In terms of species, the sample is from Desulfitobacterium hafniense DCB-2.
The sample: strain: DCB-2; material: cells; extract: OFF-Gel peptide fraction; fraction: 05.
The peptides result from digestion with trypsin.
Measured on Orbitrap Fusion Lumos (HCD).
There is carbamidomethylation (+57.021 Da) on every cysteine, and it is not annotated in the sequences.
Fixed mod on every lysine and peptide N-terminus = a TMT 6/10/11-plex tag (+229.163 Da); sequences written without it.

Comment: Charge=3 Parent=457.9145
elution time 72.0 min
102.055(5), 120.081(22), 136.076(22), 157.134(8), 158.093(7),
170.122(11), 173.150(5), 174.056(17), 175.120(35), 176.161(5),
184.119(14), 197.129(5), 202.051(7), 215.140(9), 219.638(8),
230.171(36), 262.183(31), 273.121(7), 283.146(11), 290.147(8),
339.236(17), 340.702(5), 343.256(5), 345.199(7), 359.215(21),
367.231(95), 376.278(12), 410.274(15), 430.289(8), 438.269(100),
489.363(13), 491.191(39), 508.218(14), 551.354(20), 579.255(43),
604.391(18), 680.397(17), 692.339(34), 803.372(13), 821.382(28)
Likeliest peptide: HAIELAW[Dioxidation]DR
Certainty: very likely
Next best: none found
Mods: dioxidation on W7 | Monoisotopic mass: 1370.7146 Da | Intensity explained: 70% | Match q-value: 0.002 | Protein: Stage 0 sporulation protein A homolog (Dhaf_3481, B8FQ38) | Order not fixed by the main ion series: none
Matched peaks:
102.055(5) <imm E>, 120.081(22) <?>, 136.076(22) <?>, 157.134(8) <?>, 158.093(7) <y1-NH3>,
170.122(11) <?>, 173.150(5) <?>, 174.056(17) <?>, 175.120(35) <y1>, 176.161(5) <?>,
184.119(14) <b1²⁺>, 197.129(5) <?>, 202.051(7) <?>, 215.140(9) <?>, 219.638(8) <b2²⁺>,
230.171(36) <cleaved tag>, 262.183(31) <?>, 273.121(7) <y2-NH3>, 283.146(11) <?>, 290.147(8) <y2>,
339.236(17) <a1>, 340.702(5) <b4²⁺>, 343.256(5) <?>, 345.199(7) <?>, 359.215(21) <?>,
367.231(95) <b1>, 376.278(12) <?>, 410.274(15) <a2>, 430.289(8) <?>, 438.269(100) <b2>,
489.363(13) <?>, 491.191(39) <y3-NH3>, 508.218(14) <y3>, 551.354(20) <b3>, 579.255(43) <y4>,
604.391(18) <?>, 680.397(17) <b4>, 692.339(34) <y5>, 803.372(13) <y6-H2O>, 821.382(28) <y6>